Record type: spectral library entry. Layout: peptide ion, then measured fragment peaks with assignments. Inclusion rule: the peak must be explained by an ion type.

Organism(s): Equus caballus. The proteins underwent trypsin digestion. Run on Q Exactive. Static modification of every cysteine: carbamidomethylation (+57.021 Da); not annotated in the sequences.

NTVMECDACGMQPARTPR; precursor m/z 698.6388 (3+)
101.071 | 17 (imm. Q)
102.055 | 41 (imm. E)
104.053 | 22 (imm. M)
133.043 | 23 (imm. C(cam))
173.128 | 19 (TV-CO internal)
175.119 | 30 (y1)
183.113 | 20 (TV-H2O internal)
188.103 | 62 (a2)
198.087 | 100 (b2-H2O)
201.124 | 12 (TV internal)
216.098 | 88 (b2)
226.119 | 35 (QP internal)
233.095 | 14 (ME-CO internal)
261.090 | 16 (ME internal)
272.172 | 29 (y2)
297.156 | 43 (b3-H2O)
315.166 | 26 (b3)
347.102 | 14 (CDA internal)
507.269 | 18 (y9(2+))
587.284 | 15 (y10(2+))
622.804 | 97 (y11(2+))
680.317 | 15 (y12(2+))
680.383 | 43 (y6-NH3)
760.331 | 66 (y13(2+))
815.845 | 16 (y14-H2O(2+))
824.853 | 55 (y14(2+))
890.374 | 94 (y15(2+))
939.907 | 44 (y16(2+))
996.503 | 22 (y9-NH3)
Match confidence: 99%